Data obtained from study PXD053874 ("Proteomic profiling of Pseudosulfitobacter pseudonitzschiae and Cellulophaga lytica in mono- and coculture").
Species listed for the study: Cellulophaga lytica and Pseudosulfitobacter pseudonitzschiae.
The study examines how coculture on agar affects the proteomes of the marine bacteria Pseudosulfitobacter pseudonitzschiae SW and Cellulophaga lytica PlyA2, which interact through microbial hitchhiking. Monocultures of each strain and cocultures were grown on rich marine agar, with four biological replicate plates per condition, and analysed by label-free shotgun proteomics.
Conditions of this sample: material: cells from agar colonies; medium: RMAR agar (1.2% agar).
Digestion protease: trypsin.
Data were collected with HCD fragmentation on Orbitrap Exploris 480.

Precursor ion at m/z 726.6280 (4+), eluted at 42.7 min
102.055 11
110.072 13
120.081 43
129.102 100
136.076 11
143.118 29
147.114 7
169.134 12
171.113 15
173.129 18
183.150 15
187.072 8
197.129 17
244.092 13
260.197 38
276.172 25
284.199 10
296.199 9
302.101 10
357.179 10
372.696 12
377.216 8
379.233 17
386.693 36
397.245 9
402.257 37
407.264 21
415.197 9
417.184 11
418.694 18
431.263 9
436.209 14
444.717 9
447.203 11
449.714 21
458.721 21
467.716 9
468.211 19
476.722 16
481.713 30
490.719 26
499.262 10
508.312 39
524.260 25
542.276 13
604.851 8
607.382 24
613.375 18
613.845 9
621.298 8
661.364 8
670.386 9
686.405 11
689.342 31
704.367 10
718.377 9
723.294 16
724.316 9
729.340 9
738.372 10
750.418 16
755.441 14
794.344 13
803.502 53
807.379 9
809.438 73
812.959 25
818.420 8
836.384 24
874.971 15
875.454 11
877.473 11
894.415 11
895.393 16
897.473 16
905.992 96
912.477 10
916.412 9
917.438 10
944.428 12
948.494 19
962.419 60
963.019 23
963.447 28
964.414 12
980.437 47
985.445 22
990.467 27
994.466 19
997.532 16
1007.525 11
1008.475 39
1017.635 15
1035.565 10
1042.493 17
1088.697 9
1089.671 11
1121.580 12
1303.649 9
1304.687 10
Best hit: GLSHFFM(ox)GSIGEDVANHATIPVVTFKI
Posterior probability: 99%
Other candidates: none close
Mods: oxidation on M7 | Calculated mass: 2902.4688 Da | Backbone bonds with an ion: 19 of 26 | Source protein: UspA domain-containing protein (Celly_2212, F0RFQ8) | Position in protein: 246-272 | Organism: Cellulophaga lytica | Neutral mass: 2902.483 Da
Fragment assignments: imm E (102.055) | imm H (110.072) | imm F (120.081) | a(2) (143.118) | internal-PV-28 (169.134) | b(2) (171.113) | internal-GE (187.072) | internal-PV (197.129) | y(2) (260.197) | internal-FK (276.172) | internal-PVV (296.199) | internal-GED (302.101) | internal-TFK (377.216) | internal-PVVT (397.245) | y(7)(2+) (402.257) | y(3) (407.264) | b(7)(2+) (418.694) | b(8)(2+) (447.203) | b(9)-18(2+) (481.713) | b(9)(2+) (490.719) | y(4) (508.312) | b(5)-18 (524.260) | b(5) (542.276) | y(11)-17(2+) (604.851) | y(5) (607.382) | y(11)(2+) (613.375) | y(12)(2+) (670.386) | b(6) (689.342) | y(14)(2+) (755.441) | y(7) (803.502) | y(15)(2+) (812.959) | b(7) (836.384) | y(16)(2+) (877.473) | y(17)-17(2+) (897.473) | y(17)(2+) (905.992) | b(9)-18 (962.419) | b(9) (980.437) | b(19)-18(2+) (985.445) | b(19)(2+) (994.466) | y(19)-17(2+) (997.532) | y(9) (1017.635) | b(20)-17(2+) (1042.493)